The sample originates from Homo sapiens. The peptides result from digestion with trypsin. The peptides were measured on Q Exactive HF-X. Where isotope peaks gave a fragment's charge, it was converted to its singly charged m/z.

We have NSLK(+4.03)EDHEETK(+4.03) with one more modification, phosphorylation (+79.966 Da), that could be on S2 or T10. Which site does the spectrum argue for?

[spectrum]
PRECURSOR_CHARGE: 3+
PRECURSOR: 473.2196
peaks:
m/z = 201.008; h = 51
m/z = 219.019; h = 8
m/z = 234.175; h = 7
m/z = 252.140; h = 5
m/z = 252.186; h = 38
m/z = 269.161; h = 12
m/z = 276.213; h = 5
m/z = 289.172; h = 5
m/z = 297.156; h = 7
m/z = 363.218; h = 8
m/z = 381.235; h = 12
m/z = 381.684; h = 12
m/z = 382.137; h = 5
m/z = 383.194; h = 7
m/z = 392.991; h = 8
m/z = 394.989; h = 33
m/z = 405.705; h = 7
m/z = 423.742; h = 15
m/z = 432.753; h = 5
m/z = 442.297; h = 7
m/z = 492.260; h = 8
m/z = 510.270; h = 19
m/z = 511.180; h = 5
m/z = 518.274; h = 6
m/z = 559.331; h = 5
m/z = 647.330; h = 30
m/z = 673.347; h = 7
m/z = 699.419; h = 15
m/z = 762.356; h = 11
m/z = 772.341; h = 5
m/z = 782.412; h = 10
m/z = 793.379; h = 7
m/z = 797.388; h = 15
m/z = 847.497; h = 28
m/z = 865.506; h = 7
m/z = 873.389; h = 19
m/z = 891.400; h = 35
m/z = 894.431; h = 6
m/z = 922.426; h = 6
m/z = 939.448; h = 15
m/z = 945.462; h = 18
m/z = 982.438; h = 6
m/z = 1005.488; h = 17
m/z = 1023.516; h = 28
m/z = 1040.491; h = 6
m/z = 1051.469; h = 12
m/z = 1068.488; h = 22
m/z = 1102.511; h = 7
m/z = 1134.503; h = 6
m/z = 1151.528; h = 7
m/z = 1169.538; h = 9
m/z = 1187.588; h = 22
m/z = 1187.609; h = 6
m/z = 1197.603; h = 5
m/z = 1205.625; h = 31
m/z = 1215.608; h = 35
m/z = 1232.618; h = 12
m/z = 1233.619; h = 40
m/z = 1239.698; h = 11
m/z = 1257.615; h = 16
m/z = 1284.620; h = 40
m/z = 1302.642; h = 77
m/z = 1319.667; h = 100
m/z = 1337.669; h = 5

Checked against y2 at 252.186, y5 at 647.330 and y7 at 891.400: S2 fits, no fit for T10. The position is S2, as in NS(+79.97)LK(+4.03)EDHEETK(+4.03).

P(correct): 99%
Fragment annotation:
* 252.186 = y2 +TK(+4.03)
* 510.270 = y4 +EE
* 647.330 = y5 +H
* 762.356 = y6 +D
* 381.684 = y6++
* 891.400 = y7 +E
* 1023.516 = y8 +K(+4.03)
* 234.175 = y2-H2O
* 363.218 = y3-H2O
* 492.260 = y4-H2O
* 873.389 = y7-H2O
* 1205.625 = y10-H3PO4
* 297.156 = b3-H3PO4
* 673.347 = b6-H3PO4
* 405.705 = b7-H3PO4++
* 939.448 = b8-H3PO4
* 1068.488 = b9-H3PO4
* 1169.538 = b10-H3PO4
* 382.137 = int(EDH)
* 511.180 = int(EDHE)